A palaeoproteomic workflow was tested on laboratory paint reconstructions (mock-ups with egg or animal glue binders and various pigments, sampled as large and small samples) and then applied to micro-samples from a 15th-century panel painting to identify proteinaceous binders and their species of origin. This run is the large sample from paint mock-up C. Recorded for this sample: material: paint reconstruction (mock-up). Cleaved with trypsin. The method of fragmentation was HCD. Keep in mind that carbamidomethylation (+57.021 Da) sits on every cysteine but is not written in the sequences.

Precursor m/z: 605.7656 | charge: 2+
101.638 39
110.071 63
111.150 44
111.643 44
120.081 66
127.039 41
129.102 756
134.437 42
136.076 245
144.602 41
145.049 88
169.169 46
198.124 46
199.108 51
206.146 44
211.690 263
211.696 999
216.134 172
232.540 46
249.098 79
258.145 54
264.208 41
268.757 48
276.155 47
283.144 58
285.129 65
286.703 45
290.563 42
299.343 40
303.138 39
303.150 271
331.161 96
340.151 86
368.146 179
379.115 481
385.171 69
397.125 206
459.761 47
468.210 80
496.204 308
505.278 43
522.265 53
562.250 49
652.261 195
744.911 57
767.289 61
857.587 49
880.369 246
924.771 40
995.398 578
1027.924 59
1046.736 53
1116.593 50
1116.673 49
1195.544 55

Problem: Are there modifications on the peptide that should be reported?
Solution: Yes. To report: deamidation on N5.

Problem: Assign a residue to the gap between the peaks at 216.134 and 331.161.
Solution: Gap 115.027: aspartate (D), residue mass 115.027.

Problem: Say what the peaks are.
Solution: 276.16 -> y2 +EK | 652.26 -> y5 +SCE | 767.29 -> y6 +N[+0.9840] | 880.37 -> y7 +L | 995.40 -> y8 +D | 562.25 -> y9 2+ +K | 216.13 -> b2 +SK | 331.16 -> b3 +D | 129.10 -> y1-H2O | 258.15 -> y2-H2O | 198.12 -> b2-H2O | 199.11 -> b2-NH3

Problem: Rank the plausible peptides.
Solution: SKDLN[+0.9840]SCEEK (0.99)